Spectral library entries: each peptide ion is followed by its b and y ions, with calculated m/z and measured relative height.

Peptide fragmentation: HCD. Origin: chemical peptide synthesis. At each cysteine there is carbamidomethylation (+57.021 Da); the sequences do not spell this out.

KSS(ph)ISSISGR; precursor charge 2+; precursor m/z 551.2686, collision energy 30
175.119	11 [y1]
216.134	38 [b2]
232.140	6 [y2]
319.172	16 [y3]
383.133	9 [b3]
432.257	15 [y4]
519.289	27 [y5]
583.249	3 [b5]
606.321	100 [y6]
719.405	96 [y7]
783.365	3 [b7]
886.403	24 [y8]
973.435	24 [y9]

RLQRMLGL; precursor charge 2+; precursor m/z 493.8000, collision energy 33
132.102	56 [y1]
189.123	100 [y2]
270.192	17 [b2]
277.680	61 [b4^2+]
302.207	11 [y3]
343.200	21 [b5^2+]
398.251	24 [b3]
399.742	23 [b6^2+]
428.253	23 [b7^2+]
433.248	7 [y4]
589.349	15 [y5]
717.408	62 [y6]
830.492	79 [y7]

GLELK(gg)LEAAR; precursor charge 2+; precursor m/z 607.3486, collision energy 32
171.113	43 [b2]
175.119	12 [y1]
246.156	10 [y2]
300.155	41 [b3]
317.193	28 [y3]
401.233	11 [y6^2+]
413.239	7 [b4]
446.236	43 [y4]
457.775	28 [y7^2+]
484.774	17 [b8^2+]
522.296	7 [y8^2+]
559.320	100 [y5]
578.838	9 [y9^2+]
655.377	10 [b5]
768.461	4 [b6]
801.458	89 [y6]
897.504	4 [b7]
914.542	61 [y7]
1043.584	39 [y8]

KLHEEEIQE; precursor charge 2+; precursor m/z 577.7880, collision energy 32
148.060	25 [y1]
276.119	23 [y2]
379.245	20 [b3]
383.690	40 [b6^2+]
440.232	31 [b7^2+]
504.261	16 [b8^2+]
508.288	13 [b4]
637.330	15 [b5]
766.373	100 [b6]
879.457	88 [b7]
1007.516	15 [b8]

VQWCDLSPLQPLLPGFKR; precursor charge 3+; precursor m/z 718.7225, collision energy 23
228.134	64 [b2]
302.682	4 [y5^2+]
359.224	1 [y6^2+]
414.214	9 [b3]
464.292	23 [y8^2+]
528.322	4 [y9^2+]
574.244	4 [b4]
604.357	20 [y5]
633.390	13 [y11^2+]
676.906	16 [y12^2+]
689.271	3 [b5]
717.441	4 [y6]
733.448	9 [y13^2+]
790.962	15 [y14^2+]
802.355	5 [b6]
830.525	1 [y7]
870.977	28 [y15^2+]
889.387	8 [b7]
927.577	29 [y8]
964.017	100 [y16^2+]
1055.636	1 [y9]
1099.524	3 [b9]
1227.583	4 [b10]

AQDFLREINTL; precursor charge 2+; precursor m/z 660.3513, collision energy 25
132.102	8 [y1]
200.103	69 [b2]
233.150	66 [y2]
315.130	30 [b3]
347.193	20 [y3]
487.259	14 [b8^2+]
544.280	35 [b9^2+]
594.804	83 [b10^2+]
745.420	26 [y6]
858.504	22 [y7]
860.426	23 [b7]
973.510	100 [b8]
1005.573	32 [y8]
1087.553	72 [b9]
1120.600	91 [y9]

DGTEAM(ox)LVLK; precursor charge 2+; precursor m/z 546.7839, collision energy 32
147.113	45 [y1]
173.056	17 [b2]
260.197	48 [y2]
274.103	18 [b3]
359.265	18 [y3]
403.146	3 [b4]
460.760	8 [y8^2+]
472.349	16 [y4]
474.183	2 [b5]
619.385	24 [y5]
621.218	2 [b6]
690.422	100 [y6]
734.303	4 [b7]
819.464	49 [y7]
833.371	2 [b8]
920.512	11 [y8]
977.534	9 [y9]

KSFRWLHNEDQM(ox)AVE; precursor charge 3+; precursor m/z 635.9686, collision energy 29
148.060	63 [y1]
247.129	28 [y2]
409.737	1 [b6^2+]
465.201	6 [y4]
478.267	4 [b7^2+]
535.288	4 [b8^2+]
599.809	4 [b9^2+]
657.323	32 [b10^2+]
705.383	2 [b5]
721.352	100 [b11^2+]
794.870	69 [b12^2+]
818.467	6 [b6]
830.388	93 [b13^2+]
879.923	17 [b14^2+]
955.526	3 [b7]
1313.639	2 [b10]

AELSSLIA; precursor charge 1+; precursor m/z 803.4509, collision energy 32
201.087	43 [b2]
203.139	23 [y2]
314.171	54 [b3]
488.235	38 [b5]
601.319	100 [b6]
714.403	29 [b7]